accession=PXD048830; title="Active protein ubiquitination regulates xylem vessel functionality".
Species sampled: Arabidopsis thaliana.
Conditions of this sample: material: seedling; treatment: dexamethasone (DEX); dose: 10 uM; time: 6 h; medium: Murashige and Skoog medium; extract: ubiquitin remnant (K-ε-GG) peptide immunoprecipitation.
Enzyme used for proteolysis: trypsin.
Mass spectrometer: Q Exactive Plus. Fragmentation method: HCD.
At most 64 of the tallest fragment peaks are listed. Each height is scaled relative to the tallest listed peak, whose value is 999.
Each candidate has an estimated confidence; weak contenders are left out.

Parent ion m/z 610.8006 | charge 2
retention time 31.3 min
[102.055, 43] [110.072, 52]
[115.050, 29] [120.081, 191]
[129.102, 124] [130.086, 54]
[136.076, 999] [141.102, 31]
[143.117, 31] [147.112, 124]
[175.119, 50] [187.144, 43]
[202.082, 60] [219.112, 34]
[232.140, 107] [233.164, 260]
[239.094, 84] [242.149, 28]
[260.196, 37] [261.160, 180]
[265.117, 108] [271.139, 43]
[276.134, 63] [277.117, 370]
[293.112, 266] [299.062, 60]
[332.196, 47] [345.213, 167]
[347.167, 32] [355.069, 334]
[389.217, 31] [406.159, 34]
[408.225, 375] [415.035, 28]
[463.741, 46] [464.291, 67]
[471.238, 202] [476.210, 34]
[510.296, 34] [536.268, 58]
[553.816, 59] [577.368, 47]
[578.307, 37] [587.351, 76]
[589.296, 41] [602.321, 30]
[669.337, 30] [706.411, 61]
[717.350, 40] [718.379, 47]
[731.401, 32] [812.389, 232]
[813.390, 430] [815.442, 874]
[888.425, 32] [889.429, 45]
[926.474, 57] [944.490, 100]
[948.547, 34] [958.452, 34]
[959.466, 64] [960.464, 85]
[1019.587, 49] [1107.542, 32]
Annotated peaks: y(1) +K 147.11 | y(3) +PT 345.21 | y(4) +K(+114.04) 587.35 | y(6) +PM 815.44 | y(6) 2+ 408.23 | y(7) +E 944.49 | y(8) +Y 1107.54 | b(2) +(+42.01)-AY 277.12 | b(3) +E 406.16 | y(1)-H2O 129.10 | y(1)-NH3 130.09 | y(7)-H2O 926.47 | y(7)-H2O 2+ 463.74 | int YE-CO 265.12 | int YE 293.11 | int PMK(+114.04) 471.24 | int PMK(+114.04)PT 669.34 | E immonium 102.06 | Y immonium 136.08
Call: (+42.01)-AYEPMK(+114.04)PTK
Assignment confidence: very strong, 99%
Chemical formula: C54H85N13O17S
Theoretical neutral mass: 1219.5907 Da
Mass error: -3.3 ppm
Cleavages seen: 6 of 8
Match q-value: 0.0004
Protein: Small ribosomal subunit protein uS10y (RPS20B, Q9STY6)
Location: 2-10
Measured neutral mass: 1219.587 Da
Residues whose order the peaks leave open: P4-M5, P7-T8